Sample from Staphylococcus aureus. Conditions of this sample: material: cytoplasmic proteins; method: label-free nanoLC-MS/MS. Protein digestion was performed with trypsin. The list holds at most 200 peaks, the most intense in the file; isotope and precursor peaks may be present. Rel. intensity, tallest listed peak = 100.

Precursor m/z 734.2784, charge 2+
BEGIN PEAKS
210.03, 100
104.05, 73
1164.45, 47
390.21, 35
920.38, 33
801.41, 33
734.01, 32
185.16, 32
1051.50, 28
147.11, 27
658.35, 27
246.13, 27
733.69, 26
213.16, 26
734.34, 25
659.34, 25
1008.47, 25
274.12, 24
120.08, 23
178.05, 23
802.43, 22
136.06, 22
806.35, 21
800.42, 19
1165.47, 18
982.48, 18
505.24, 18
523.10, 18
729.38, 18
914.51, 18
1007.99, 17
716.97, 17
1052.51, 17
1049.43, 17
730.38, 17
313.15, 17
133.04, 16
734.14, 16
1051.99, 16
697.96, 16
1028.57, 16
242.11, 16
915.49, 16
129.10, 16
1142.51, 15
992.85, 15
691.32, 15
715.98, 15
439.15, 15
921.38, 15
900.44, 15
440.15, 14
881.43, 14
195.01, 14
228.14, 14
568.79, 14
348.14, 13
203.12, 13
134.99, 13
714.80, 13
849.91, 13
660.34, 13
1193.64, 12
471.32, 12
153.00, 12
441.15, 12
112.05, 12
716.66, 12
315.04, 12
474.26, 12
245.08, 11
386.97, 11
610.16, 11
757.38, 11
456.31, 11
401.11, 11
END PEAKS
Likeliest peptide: DGMDENDWDGWK
Certainty: 0.99
Calculated mass: 1466.5409 Da
Explained intensity: 21%
Backbone bonds with an ion: 8 of 11
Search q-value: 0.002
Precursor neutral mass: 1466.542 Da
Peptide ends: one end was not made by the enzyme
Order not fixed by the main ion series: D1-M3, G10-W11
Fragment ions: y1+ (147.11); y3+ (390.21); y4+ (505.24); y5+ (691.32); y6+ (806.35); y7+ (920.38); y8+ (1049.43); y9+ (1164.45); y1-H2O+ (129.10); b4-H2O+ (401.11); Imm-M (104.05); y7+ 13C (921.38)